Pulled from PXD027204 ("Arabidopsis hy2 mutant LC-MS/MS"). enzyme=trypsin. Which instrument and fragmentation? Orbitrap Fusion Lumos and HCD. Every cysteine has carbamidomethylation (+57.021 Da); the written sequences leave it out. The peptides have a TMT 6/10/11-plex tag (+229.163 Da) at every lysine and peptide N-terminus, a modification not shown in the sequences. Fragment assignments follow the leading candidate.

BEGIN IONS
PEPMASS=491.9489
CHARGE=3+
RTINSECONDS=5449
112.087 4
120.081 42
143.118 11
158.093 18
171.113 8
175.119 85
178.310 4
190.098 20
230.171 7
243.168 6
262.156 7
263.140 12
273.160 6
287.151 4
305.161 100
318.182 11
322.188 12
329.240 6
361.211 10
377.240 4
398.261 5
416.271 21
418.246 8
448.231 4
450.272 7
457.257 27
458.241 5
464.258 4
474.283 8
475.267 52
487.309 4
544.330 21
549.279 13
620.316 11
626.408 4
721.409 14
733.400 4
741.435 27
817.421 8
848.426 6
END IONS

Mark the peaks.
  175.12 y(1)
  448.23 y(3)
  549.28 y(4)
  620.32 y(5)
  733.40 y(6)
  848.43 y(7)
  329.24 b(1)
  416.27 b(2)
  626.41 b(4)
  741.44 b(5)
  158.09 y(1)-17
  398.26 b(2)-18
  112.09 Imm-R-17
  230.17 whole tag

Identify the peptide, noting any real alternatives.
VSPIDLATSWR - very high, 99%

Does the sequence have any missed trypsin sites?
Zero missed sites.

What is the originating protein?
6-phosphofructo-2-kinase/fructose-2,6-bisphosphatase (FKFBP, Q9MB58), residues 139 to 149; it is shared, with other genes numbering 4.

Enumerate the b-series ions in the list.
b1, b2, b4 and b5.